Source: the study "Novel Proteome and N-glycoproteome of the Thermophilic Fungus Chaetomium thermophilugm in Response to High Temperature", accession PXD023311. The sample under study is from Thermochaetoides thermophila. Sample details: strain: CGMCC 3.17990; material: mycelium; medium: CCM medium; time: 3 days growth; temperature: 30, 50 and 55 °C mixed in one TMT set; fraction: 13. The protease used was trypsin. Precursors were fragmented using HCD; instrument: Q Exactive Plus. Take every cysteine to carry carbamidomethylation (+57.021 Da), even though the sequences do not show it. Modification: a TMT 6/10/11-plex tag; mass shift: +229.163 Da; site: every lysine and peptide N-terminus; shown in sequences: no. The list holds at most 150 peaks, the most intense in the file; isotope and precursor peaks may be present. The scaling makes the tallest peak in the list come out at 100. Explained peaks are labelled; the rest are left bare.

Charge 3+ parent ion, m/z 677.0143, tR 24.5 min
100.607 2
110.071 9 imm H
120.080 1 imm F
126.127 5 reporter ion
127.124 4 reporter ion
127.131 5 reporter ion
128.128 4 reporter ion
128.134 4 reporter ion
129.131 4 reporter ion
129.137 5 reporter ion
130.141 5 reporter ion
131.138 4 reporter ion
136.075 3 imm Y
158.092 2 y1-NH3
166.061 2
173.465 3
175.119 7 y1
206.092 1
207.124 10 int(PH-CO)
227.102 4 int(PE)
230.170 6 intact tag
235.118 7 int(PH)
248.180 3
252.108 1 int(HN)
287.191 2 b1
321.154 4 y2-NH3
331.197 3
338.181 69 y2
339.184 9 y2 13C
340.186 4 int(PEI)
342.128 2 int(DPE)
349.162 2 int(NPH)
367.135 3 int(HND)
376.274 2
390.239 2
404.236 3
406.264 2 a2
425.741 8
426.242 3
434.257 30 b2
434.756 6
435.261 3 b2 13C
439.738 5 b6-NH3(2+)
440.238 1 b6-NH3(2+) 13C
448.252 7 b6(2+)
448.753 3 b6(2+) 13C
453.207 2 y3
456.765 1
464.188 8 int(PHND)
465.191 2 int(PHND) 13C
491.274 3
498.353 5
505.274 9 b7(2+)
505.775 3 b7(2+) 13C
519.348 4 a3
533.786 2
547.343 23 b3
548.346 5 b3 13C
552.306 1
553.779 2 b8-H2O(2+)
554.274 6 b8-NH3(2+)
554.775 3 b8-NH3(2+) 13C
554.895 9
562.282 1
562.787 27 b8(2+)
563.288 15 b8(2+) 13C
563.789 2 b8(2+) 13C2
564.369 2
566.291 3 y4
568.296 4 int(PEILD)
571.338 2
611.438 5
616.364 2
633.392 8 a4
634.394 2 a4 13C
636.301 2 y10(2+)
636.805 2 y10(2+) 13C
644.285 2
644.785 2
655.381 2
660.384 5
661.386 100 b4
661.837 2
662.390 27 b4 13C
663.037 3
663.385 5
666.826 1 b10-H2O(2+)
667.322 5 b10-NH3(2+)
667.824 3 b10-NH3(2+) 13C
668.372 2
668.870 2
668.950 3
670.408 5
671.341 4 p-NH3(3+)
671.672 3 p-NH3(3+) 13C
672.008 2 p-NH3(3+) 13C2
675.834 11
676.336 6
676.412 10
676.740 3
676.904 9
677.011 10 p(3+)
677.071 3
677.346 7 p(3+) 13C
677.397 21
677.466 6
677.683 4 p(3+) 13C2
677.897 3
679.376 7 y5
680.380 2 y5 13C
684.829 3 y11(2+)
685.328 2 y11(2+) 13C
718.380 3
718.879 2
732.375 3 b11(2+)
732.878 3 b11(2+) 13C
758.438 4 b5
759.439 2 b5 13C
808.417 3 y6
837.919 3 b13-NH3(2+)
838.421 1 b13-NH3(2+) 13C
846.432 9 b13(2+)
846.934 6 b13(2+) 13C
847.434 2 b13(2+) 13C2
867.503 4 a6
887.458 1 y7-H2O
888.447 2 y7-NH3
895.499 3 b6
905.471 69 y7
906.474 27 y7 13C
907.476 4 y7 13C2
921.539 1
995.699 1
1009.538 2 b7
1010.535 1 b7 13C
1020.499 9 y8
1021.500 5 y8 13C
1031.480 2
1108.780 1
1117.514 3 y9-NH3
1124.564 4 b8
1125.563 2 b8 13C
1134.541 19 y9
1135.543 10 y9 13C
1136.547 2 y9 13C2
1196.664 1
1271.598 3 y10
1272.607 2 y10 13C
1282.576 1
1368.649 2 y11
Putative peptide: GFLNPHNDPEILDYR - near certain
Modifications: only the fixed ones
Chemical formula: C89[13C]4H138N23[15N]O27
Calculated monoisotopic mass: 2028.0268 Da
Error: -2.8 ppm
Explained intensity: 80%
Bonds covered: 14 of 14
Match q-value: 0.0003
From protein: Inosine-5'-monophosphate dehydrogenase (CTHT_0060430, G0SF13)
Organism: Chaetomium thermophilum
Order taken from the database: none